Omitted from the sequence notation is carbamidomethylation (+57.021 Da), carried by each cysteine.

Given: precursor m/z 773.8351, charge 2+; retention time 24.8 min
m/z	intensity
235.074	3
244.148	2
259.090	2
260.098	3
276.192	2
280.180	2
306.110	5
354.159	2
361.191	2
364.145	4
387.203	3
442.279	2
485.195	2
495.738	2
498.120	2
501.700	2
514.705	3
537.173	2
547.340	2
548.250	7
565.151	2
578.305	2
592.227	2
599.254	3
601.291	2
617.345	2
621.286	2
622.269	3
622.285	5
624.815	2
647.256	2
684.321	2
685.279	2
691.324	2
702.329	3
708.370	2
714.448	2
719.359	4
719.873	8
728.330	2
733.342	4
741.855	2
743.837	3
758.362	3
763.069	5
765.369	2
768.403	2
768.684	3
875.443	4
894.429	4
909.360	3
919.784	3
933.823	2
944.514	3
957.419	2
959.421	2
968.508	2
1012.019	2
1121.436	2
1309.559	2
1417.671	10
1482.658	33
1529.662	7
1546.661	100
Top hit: M[Oxidation]SAFHGQM[Oxidation]GMYVR - 50% / M[Oxidation]SAFHGQMGM[Oxidation]YVR - 35%
The doubt is over which residue is modified.
Source protein: Probable glycine dehydrogenase (decarboxylating) subunit 2 (gcvPB, Q9A354)
Organism: Caulobacter vibrioides
Fragment ions for the first candidate: 235.074 b2+ | 306.110 b3+ | 621.286 y10++ | 647.256 b6+ | 957.419 y8+ | 1546.661 precursor+

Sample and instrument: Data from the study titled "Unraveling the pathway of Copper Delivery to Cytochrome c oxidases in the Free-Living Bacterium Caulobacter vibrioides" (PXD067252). The sample originates from Caulobacter vibrioides NA1000. Sample details: strain: NA1000; material: whole cells. The protease here was trypsin. The instrument used was timsTOF Pro.